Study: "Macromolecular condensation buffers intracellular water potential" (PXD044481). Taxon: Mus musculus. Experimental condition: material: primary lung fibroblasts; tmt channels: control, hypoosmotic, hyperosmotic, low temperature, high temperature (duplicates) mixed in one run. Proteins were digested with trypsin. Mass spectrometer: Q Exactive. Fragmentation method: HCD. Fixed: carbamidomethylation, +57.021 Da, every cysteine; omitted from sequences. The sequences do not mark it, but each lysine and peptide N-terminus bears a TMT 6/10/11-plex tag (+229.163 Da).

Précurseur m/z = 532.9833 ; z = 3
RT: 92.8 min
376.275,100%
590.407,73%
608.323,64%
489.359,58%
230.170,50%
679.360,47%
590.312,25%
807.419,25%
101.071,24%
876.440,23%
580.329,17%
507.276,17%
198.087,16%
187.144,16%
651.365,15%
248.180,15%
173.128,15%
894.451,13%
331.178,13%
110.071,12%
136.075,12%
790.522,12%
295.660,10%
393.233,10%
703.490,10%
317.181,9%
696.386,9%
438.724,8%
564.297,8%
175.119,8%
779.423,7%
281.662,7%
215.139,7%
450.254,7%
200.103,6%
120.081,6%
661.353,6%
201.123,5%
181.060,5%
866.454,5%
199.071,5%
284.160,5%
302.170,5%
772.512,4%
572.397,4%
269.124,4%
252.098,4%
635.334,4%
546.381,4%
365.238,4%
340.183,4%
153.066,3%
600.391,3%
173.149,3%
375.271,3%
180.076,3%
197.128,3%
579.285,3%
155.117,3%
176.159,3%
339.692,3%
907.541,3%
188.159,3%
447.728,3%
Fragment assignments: y1 +K at 376.28, y2 +L at 489.36, y3 +T at 590.41, y4 +L at 703.49, y5 +S at 790.52, b1 +Y at 393.23, b2 +G at 450.25, b3 +G at 507.28, b4 +T at 608.32, b5 +A at 679.36, b6 +Q at 807.42, b7 +S at 894.45, y3-18 at 572.40, y5-18 at 772.51, b4-18 at 590.31, b5-18 at 661.35, b7-18 at 876.44, a1 at 365.24, a4 at 580.33, a5 at 651.37, a6 at 779.42, a7 at 866.45, int(SL-28) at 173.13, int(LT-28) at 187.14, int(LT-18) at 197.13, int(AQ) at 200.10, int(SL) at 201.12, int(LT) at 215.14, int(SLT-18) at 284.16, int(SLT) at 302.17, Imm-Q at 101.07, Imm-Y at 136.08, whole tag at 230.17
Proposed peptide: YGGTAQSLTLK
How sure: 0.99
Precursor error: -0.5 ppm
Intensity explained: 79%
Bond coverage: 10 of 10
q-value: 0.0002
Taxon: Mus musculus
Measured neutral mass: 1595.928 Da